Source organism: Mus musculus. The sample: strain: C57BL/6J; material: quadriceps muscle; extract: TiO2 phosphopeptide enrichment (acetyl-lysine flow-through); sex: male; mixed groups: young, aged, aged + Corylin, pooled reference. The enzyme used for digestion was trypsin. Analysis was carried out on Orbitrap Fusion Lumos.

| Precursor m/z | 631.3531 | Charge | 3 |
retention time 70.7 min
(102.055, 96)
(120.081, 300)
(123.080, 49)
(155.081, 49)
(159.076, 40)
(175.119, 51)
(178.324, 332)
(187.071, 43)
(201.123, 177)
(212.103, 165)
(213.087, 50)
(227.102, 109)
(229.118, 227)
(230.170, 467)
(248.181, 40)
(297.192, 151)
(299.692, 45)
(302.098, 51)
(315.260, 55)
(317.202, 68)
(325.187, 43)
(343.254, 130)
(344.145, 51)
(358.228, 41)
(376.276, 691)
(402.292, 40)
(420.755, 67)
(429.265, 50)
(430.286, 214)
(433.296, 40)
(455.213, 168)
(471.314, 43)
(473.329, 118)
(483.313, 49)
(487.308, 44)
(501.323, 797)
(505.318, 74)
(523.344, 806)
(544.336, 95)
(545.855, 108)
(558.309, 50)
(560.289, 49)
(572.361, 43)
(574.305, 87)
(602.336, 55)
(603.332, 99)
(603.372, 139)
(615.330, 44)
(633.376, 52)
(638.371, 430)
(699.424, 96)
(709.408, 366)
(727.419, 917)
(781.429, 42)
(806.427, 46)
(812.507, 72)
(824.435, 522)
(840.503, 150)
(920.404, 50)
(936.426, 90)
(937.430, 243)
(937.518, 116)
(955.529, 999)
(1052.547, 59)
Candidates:
1) [TMT6plex]-LSAPELDIDAN[Deamidated]FK[TMT6plex] [firm]
Molecular formula: C80[13C]8H140N16[15N]2O27
Explained intensity: 76%
Bond coverage: 11 of 12
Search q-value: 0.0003
Protein match: Titin (Ttn, A2ASS6)
Organism: Mus musculus
Neutral mass: 1891.037 Da
Residues the ladder does not order: P4-E5
Fragment matches:
m/z 102.055: immonium E
m/z 120.081: immonium F
m/z 159.076: int(SA)
m/z 187.071: int(DA)
m/z 201.123: int(LD-CO)
m/z 227.102: int(PE)
m/z 229.118: int(LD)
m/z 230.170: intact tag
m/z 302.098: int(DAN[Deamidated])
m/z 315.260: a1
m/z 343.254: b1
m/z 344.145: int(DID)
m/z 376.276: y1
m/z 402.292: a2
m/z 430.286: b2
m/z 455.213: int(PELD)
m/z 473.329: a3
m/z 483.313: b3-H2O
m/z 501.323: b3
m/z 523.344: y2
m/z 638.371: y3
m/z 699.424: a5
m/z 709.408: y4
m/z 727.419: b5
m/z 806.427: y5-H2O
m/z 812.507: a6
m/z 824.435: y5
m/z 840.503: b6
m/z 937.518: y6
m/z 955.529: b7
m/z 1052.547: y7